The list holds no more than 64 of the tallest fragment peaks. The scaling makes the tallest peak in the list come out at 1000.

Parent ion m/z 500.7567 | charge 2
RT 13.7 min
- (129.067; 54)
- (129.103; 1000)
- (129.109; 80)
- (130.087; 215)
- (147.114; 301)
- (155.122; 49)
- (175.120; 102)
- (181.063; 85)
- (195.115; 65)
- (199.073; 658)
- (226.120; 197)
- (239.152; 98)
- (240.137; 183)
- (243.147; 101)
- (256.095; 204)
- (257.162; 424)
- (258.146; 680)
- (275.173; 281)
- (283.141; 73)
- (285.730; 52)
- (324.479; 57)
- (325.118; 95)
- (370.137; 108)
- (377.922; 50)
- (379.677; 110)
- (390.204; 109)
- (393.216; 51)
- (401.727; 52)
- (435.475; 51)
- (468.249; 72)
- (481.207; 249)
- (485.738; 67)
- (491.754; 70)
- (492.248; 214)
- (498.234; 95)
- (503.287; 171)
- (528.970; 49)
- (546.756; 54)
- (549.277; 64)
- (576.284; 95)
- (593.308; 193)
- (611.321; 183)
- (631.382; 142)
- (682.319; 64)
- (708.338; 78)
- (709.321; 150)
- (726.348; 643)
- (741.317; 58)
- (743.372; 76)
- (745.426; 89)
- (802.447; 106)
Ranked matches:
1. TN[Ammonia-loss]GNKLDQK [75%]
Observed mass: 999.499 Da
Peak annotations:
147.114 → y1
275.173 → y2
390.204 → y3
503.287 → y4
631.382 → y5
745.426 → y6
802.447 → y7
401.727 → y7^2
199.073 → b2
256.095 → b3
370.137 → b4
498.234 → b5
611.321 → b6
726.348 → b7
129.103 → y1-H2O
130.087 → y1-NH3
257.162 → y2-H2O
258.146 → y2-NH3
393.216 → y7-NH3^2
181.063 → b2-H2O
481.207 → b5-NH3
593.308 → b6-H2O
708.338 → b7-H2O
709.321 → b7-NH3
491.754 → p-H2O^2
492.248 → p-NH3^2
243.147 → internal NK

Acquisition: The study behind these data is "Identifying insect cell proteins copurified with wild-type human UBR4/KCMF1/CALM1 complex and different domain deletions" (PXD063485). The sample was taken from Trichoplusia ni. Experimental condition: strain: High Five cells; material: purified recombinant human UBR4/KCMF1/CALM1 complex with copurified insect proteins; extract: HisTrap affinity and size-exclusion purification. The protease used was trypsin. Peptides were fragmented with HCD and the spectra were recorded on Orbitrap Exploris 480.